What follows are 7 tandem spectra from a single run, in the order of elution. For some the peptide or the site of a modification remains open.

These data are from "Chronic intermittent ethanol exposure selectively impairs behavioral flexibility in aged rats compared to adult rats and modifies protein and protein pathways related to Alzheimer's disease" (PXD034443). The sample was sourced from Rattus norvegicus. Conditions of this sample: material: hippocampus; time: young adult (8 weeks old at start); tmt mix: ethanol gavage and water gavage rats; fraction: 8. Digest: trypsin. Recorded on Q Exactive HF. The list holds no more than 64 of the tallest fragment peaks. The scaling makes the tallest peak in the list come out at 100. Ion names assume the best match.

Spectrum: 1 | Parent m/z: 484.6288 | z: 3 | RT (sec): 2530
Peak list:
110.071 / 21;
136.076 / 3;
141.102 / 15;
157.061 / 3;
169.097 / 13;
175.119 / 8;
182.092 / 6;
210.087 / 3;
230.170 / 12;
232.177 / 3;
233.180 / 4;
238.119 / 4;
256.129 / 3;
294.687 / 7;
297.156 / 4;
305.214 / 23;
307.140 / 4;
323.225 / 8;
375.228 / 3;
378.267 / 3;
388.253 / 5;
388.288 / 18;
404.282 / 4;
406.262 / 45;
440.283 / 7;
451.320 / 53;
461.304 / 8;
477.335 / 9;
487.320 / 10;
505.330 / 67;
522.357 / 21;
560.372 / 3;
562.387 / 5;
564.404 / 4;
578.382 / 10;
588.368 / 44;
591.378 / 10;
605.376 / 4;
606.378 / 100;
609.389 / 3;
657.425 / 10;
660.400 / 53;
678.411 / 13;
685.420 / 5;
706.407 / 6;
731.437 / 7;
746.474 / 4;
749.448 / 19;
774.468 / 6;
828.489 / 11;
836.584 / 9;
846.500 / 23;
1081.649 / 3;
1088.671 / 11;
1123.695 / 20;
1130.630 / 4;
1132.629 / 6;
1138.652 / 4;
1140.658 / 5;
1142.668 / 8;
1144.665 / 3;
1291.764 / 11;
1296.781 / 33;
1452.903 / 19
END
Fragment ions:
141.10 int. PA-CO
157.06 int. S(-h2o)S
169.10 int. PA
238.12 int. PAS(-h2o)
305.21 tag ion
375.23 y(5)(2+)
378.27 a(1)
406.26 b(1)
451.32 y(1)
477.34 a(2)
487.32 b(2)-H2O
505.33 b(2)
522.36 y(2)
578.38 a(3)
588.37 b(3)-H2O
591.38 y(3)-H2O
606.38 b(3)
609.39 y(3)
660.40 y(4)-H2O
678.41 y(4)
685.42 b(4)-H2O
731.44 y(5)-H2O
746.47 a(5)
749.45 y(5)
774.47 b(5)
828.49 y(6)-H2O
846.50 y(6)
Suggested sequence: (tmtpro)-TVTPAS(-h2o)SAK(tmtpro)
Posterior probability: 75%
Also possible: (tmtpro)-TVTPASS(-h2o)AK(tmtpro) [15%]
Too few site-determining ions to place the modification firmly.

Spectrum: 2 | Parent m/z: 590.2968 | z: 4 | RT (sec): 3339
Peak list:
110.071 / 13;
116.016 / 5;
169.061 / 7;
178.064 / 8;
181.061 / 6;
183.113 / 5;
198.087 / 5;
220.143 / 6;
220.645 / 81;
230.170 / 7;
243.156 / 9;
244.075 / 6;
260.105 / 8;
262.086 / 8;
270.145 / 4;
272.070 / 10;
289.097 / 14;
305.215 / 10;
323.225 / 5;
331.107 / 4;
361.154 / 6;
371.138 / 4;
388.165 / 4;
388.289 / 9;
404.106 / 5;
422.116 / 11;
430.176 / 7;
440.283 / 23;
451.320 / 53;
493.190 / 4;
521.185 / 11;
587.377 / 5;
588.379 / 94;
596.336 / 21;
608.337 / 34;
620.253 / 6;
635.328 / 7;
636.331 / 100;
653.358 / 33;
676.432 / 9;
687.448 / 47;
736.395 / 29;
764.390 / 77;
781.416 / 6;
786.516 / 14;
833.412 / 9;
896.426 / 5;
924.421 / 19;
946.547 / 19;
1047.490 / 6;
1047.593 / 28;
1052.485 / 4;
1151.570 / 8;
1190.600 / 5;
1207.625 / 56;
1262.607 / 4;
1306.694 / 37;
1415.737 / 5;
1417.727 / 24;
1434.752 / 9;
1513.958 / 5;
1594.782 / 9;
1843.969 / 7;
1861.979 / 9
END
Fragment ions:
110.07 H immonium
244.08 int. Q(-nh3)C(cam)-CO
260.11 int. VC(cam)
262.09 int. C(cam)T
272.07 int. Q(-nh3)C(cam)
289.10 int. C(cam)Q
305.22 tag ion
361.15 int. VC(cam)T
388.17 int. C(cam)QV
404.11 int. C(cam)TC(cam)-H2O
422.12 int. C(cam)TC(cam)
451.32 y(1)
521.19 int. VC(cam)TC(cam)
588.38 y(2)
636.33 b(3)-NH3
653.36 b(3)
687.45 y(3)
736.40 a(4)
764.39 b(4)
786.52 y(4)
896.43 a(5)
924.42 b(5)
946.55 y(5)
1047.59 y(6)
1052.49 b(6)
1190.60 y(7)-NH3
1207.63 y(7)
1306.69 y(8)
1417.73 y(9)-NH3
1434.75 y(9)
1594.78 y(10)
Suggested sequence: (tmtpro)-QGYQ(-nh3)C(cam)QVC(cam)TC(cam)VVHK(tmtpro)
Posterior probability: 55%
Also possible: (tmtpro)-Q(-nh3)GYQC(cam)QVC(cam)TC(cam)VVHK(tmtpro) [20%]
Too few site-determining ions to place the modification firmly.

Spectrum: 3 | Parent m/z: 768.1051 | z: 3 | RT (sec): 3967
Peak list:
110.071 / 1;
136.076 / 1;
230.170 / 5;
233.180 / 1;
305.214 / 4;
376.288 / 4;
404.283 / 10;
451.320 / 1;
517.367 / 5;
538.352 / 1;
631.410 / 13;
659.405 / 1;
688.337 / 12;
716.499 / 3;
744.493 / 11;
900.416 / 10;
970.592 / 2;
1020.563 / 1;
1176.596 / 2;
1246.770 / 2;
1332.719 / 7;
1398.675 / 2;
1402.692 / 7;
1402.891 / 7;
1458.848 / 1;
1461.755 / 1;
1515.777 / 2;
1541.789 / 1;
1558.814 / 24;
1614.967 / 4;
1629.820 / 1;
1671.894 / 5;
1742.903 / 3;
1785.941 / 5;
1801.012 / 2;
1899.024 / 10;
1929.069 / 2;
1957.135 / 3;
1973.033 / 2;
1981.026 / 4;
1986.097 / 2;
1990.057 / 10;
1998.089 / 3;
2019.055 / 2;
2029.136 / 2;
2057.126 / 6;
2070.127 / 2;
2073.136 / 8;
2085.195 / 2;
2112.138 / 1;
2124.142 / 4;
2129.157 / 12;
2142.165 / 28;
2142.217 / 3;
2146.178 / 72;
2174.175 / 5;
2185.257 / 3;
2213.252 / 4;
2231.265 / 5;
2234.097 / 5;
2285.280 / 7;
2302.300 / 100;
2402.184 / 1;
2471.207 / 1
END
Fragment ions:
305.21 tag ion
376.29 a(1)
404.28 b(1)
517.37 b(2)
631.41 b(3)
659.41 int. PEK(tmtpro)
688.34 y(7)
716.50 a(4)
744.49 b(4)
900.42 y(9)
970.59 b(6)
1332.72 y(10)
1402.89 b(7)
1461.76 y(11)
1541.79 y(12)-NH3
1558.81 y(12)
1614.97 b(9)
1671.89 y(13)
1785.94 y(14)
1899.02 y(15)
1957.14 b(12)
2085.20 b(13)
2142.22 b(14)
2185.26 a(15)
2213.25 b(15)
2302.30 prec
Suggested sequence: (tmtpro)-VLNLPEK(tmtpro)PDRGEQGAA
Posterior probability: 99%

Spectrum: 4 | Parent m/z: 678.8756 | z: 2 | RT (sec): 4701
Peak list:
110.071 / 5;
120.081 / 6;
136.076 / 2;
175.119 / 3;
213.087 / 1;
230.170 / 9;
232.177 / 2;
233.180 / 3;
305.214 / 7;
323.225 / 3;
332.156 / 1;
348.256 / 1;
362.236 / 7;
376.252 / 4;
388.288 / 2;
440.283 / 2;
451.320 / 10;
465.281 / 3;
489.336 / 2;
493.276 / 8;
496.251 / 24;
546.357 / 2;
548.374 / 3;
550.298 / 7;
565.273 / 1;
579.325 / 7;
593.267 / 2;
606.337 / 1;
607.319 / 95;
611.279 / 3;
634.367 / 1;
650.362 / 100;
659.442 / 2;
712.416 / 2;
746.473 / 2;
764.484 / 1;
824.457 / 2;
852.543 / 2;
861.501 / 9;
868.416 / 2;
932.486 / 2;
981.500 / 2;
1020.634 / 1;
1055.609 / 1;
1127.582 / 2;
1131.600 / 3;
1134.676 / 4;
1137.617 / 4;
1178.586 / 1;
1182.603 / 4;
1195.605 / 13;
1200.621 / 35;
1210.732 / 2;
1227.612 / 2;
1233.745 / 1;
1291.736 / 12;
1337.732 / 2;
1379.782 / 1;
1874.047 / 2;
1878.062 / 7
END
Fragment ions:
120.08 F immonium
175.12 y(1)
305.21 tag ion
332.16 y(3)-NH3
348.26 a(1)
376.25 b(1)
489.34 b(2)
496.25 y(4)
546.36 b(3)
593.27 y(5)-H2O
611.28 y(5)
659.44 b(4)
746.47 b(5)
861.50 b(6)
868.42 y(8)
981.50 y(9)
Suggested sequence: (tmtpro)-ALGLSN(deam)FSSR
Posterior probability: 90%

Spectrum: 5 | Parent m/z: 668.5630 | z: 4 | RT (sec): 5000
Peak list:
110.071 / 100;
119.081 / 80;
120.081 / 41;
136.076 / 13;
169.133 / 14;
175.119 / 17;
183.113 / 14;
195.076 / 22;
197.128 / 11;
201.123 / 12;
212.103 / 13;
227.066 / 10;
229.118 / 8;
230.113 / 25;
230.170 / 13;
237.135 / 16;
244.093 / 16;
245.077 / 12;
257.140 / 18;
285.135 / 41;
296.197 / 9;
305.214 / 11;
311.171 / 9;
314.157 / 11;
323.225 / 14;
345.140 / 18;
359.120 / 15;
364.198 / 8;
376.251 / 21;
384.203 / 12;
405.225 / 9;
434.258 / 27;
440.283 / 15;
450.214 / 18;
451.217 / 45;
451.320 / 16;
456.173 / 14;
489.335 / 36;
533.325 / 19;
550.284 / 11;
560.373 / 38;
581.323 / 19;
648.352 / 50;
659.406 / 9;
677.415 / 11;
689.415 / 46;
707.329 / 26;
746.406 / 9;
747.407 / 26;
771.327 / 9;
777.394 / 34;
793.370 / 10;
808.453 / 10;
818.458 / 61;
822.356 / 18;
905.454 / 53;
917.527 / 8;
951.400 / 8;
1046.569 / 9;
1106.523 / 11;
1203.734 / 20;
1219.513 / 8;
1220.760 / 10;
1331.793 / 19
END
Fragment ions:
120.08 F immonium
175.12 y(1)
305.21 tag ion
359.12 int. NED
376.25 b(1)
405.23 y(3)-CH4SO
456.17 int. PNED
489.34 b(2)
560.37 b(3)
689.42 b(4)
707.33 y(6)-CH4SO
771.33 y(6)
818.46 b(5)
822.36 y(7)-CH4SO
917.53 b(6)
951.40 y(8)-CH4SO
1046.57 b(7)
1219.51 y(11)-CH4SO
Suggested sequence: (tmtpro)-ALAEEVEVQDGPNEDGNMFM(ox)R
Posterior probability: 45%
Also possible: (tmtpro)-ALAEEVEVQDGPNEDGNM(ox)FMR [45%]
Too few site-determining ions to place the modification firmly.

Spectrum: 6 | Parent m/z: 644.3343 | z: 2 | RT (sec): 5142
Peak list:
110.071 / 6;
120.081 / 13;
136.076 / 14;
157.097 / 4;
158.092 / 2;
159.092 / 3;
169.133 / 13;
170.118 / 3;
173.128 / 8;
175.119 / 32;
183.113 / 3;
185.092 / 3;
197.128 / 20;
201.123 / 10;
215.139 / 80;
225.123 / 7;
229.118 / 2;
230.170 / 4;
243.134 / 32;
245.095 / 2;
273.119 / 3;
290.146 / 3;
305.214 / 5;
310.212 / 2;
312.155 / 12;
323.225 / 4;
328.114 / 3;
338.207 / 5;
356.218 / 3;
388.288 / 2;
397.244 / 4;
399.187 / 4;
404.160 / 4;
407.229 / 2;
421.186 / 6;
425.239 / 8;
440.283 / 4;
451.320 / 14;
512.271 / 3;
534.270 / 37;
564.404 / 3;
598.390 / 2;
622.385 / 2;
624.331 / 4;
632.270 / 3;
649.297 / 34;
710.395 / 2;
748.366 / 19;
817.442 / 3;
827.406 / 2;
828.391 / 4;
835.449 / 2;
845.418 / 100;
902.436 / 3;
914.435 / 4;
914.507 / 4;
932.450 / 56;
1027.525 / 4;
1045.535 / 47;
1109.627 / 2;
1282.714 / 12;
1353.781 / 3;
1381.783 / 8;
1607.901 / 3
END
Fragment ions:
157.10 int. SP-CO
158.09 y(1)-NH3
169.13 int. PV-CO
173.13 int. LS-CO
175.12 y(1)
183.11 int. LS-H2O
185.09 int. SP
197.13 int. PV
201.12 int. LS
215.14 a(2)
225.12 b(2)-H2O
229.12 int. DI
243.13 b(2)
273.12 y(2)-NH3
290.15 y(2)
312.16 int. PVD
338.21 b(3)-H2O
356.22 b(3)
397.24 int. LSPV
399.19 int. SPVD
404.16 y(3)-NH3
421.19 y(3)
425.24 b(4)-H2O
534.27 y(4)
632.27 y(5)-NH3
649.30 y(5)
748.37 y(6)
827.41 y(7)-H2O
828.39 y(7)-NH3
845.42 y(7)
914.44 y(8)-H2O
932.45 y(8)
1027.53 y(9)-H2O
1045.54 y(9)
Suggested sequence: EILSPVDIMDR
Posterior probability: 99%

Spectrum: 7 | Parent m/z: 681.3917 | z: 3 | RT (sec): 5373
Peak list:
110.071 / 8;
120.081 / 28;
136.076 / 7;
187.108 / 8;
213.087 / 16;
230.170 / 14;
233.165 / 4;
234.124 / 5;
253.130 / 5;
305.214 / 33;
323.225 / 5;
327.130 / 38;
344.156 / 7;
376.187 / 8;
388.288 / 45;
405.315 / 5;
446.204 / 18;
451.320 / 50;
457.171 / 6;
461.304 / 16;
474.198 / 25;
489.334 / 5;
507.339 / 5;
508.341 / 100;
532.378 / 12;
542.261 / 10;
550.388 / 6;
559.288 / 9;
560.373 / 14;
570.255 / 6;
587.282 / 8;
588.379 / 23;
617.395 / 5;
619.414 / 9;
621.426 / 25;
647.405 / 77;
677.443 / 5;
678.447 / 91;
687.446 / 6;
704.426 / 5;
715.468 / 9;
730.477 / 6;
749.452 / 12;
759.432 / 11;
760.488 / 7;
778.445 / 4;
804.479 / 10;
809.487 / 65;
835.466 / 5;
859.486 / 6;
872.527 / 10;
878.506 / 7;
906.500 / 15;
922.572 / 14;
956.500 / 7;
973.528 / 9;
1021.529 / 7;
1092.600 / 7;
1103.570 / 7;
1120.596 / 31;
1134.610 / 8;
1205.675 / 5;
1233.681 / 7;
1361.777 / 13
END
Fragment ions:
120.08 F immonium
187.11 a(2)
213.09 int. PD
305.21 tag ion
327.13 int. PDN
451.32 y(1)
474.20 int. PDNF
508.34 y(2)
532.38 int. VK(tmtpro)
587.28 int. PDNFL
619.41 a(3)
621.43 y(3)
647.41 b(3)
678.45 y(4)
759.43 int. K(tmtpro)PDN
809.49 y(5)
859.49 b(5)
922.57 y(6)
956.50 b(6)-NH3
973.53 b(6)
1092.60 a(7)
1103.57 b(7)-NH3
1120.60 b(7)
1233.68 b(8)
Suggested sequence: DVK(tmtpro)PDNFLMGLGK(tmtpro)
Posterior probability: 99%